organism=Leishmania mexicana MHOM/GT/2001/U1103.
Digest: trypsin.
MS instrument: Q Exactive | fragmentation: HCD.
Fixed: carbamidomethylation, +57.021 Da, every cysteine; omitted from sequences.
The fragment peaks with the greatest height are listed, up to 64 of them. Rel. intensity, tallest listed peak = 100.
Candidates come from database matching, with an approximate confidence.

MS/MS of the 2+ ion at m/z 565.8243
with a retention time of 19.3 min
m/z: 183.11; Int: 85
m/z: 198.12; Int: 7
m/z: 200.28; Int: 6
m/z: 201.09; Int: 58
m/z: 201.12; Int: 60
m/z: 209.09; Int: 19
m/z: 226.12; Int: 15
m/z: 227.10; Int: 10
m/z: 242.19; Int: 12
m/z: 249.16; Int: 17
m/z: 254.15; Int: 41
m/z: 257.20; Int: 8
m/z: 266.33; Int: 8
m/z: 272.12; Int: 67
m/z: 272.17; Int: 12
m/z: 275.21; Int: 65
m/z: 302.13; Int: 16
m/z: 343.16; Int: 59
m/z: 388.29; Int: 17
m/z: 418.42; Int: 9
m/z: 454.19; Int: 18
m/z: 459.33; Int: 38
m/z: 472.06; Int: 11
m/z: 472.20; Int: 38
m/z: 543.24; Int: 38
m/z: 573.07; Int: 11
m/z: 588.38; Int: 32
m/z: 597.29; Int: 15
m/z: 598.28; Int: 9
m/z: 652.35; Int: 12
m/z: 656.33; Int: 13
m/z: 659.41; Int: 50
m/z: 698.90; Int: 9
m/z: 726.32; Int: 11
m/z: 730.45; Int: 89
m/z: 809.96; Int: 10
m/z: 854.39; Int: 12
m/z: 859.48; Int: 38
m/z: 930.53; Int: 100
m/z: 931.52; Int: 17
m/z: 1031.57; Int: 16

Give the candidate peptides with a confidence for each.
- VTAEAAEAIKK, 99%

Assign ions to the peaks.
ion	m/z
b2-H2O	183.11
internal-AE	201.09
b2	201.12
internal-IK	242.19
b3-H2O	254.15
internal-AEA	272.12
y2	275.21
internal-TAE	302.13
internal-AEAA	343.16
y3	388.29
y4	459.33
y5	588.38
y6	659.41
y7	730.45
y8	859.48
y9	930.53
y10	1031.57